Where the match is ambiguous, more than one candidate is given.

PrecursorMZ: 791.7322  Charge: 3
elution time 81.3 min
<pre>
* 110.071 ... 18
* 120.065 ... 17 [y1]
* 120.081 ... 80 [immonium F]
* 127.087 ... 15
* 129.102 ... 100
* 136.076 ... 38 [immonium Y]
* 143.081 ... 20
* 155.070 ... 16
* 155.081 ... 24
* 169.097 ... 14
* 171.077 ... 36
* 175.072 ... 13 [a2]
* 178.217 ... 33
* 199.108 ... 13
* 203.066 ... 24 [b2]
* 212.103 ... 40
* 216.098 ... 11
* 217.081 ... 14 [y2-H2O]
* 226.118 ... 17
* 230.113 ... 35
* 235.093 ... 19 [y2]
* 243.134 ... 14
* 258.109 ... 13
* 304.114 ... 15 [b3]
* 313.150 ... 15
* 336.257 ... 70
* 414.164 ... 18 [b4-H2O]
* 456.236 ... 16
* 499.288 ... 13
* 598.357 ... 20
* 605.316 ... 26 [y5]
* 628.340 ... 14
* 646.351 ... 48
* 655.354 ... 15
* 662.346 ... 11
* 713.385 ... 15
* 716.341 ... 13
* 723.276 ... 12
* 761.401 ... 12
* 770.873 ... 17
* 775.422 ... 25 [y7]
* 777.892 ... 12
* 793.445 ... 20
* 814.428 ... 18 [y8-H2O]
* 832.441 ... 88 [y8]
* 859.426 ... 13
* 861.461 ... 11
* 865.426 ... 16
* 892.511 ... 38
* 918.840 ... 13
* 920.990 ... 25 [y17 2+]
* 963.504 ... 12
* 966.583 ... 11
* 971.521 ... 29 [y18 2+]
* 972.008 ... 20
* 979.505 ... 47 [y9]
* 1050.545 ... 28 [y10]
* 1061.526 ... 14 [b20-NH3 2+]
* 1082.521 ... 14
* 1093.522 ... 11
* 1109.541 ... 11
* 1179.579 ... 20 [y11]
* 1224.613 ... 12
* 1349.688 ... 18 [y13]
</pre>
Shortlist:
  SDTQTSLYKGLEAFGGLKLEDT (confidence 0.99)
Modifications: none; Error: +0.0 ppm; Protein: Hydroxymethylglutaryl-CoA synthase, mitochondrial (HMGCS2, P54868); Taxon: Homo sapiens; Precursor neutral mass: 2372.175 Da; Residues the ladder does not order: S1-D2, S6-K9, G10-L11, G16-L17, K18-E20

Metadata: Sample from Homo sapiens. Conditions of this sample: extract: HLA-I bound peptides (immunoprecipitation). Enzyme field: none; sample not digested. Spectra were acquired by HCD fragmentation; the instrument was Orbitrap Fusion Lumos.